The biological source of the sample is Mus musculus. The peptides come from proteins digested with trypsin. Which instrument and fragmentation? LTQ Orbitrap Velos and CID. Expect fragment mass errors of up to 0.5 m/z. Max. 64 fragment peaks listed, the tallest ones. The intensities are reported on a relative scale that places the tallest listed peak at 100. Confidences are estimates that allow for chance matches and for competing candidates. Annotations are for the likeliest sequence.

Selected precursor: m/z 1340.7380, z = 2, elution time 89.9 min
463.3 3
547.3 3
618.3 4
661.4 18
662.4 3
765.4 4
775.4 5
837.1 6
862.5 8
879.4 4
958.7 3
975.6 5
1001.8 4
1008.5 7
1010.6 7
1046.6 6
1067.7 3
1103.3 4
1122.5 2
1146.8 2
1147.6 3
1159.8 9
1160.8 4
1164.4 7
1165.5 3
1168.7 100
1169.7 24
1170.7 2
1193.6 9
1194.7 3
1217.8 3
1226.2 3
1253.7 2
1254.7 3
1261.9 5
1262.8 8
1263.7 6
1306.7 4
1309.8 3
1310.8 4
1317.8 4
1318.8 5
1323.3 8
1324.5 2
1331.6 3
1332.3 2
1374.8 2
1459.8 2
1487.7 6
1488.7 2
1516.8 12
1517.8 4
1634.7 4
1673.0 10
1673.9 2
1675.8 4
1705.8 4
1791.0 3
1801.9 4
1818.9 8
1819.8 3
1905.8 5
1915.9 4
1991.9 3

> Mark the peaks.
463.3 -> y2, 661.4 -> y4, 775.4 -> y5, 862.5 -> y6, 975.6 -> y7, 1046.6 -> y8, 1193.6 -> y9, 1306.7 -> y10, 1516.8 -> y12, 1673.0 -> y13, 837.1 -> y13(2+), 1067.7 -> y17(2+), 1168.7 -> y19(2+), 618.3 -> b4, 765.4 -> b5, 879.4 -> b6, 1008.5 -> b7, 1164.4 -> b8, 1374.8 -> b10, 1487.7 -> b11, 1634.7 -> b12, 1705.8 -> b13, 1818.9 -> b14, 1905.8 -> b15, 1159.8 -> y19-H2O(2+), 1147.6 -> b8-NH3, 1459.8 -> a11, 1791.0 -> a14, 662.4 -> y4 13C, 1165.5 -> b8 13C, 1194.7 -> y9 13C, 1488.7 -> b11 13C, 1517.8 -> y12 13C, 1673.9 -> y13 13C, 1819.8 -> b14 13C

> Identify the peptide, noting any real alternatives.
{"(tmt)-DMAAFNERPIIFALSNPTSK(tmt)": "99%"}